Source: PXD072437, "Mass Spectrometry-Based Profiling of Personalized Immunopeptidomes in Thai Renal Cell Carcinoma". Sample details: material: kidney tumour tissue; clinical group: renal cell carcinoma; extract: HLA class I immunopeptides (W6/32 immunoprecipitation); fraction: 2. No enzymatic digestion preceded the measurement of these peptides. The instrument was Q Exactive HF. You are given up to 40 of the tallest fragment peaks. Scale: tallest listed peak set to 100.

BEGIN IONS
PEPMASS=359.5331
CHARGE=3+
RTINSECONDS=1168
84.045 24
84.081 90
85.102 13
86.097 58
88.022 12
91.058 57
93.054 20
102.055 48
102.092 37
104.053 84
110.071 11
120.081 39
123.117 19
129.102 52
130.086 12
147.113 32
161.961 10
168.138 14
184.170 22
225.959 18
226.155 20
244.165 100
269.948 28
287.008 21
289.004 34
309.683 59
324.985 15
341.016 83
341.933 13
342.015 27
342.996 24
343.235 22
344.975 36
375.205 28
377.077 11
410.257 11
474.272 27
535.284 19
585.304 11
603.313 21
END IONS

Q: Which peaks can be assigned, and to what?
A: {"147.113": "y1 +K", "244.165": "y2 +P", "375.205": "y3 +M", "343.235": "b3 +KTL", "474.272": "b4 +M", "603.313": "b5 +E", "129.102": "y1-H2O", "130.086": "y1-NH3", "226.155": "y2-H2O", "585.304": "b5-H2O", "84.045": "imm E-H2O", "84.081": "imm K-NH3", "86.097": "imm L/I", "102.055": "imm E", "104.053": "imm M"}

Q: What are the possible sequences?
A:
1. KTLMEVMPK (confidence 99%)

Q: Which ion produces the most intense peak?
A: m/z: 244.165 | Ion: y2 | Description: the last 2 residues (PK), charge 1+

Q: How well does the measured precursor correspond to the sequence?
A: Error +0.5 ppm vs. calculated m/z 359.5329.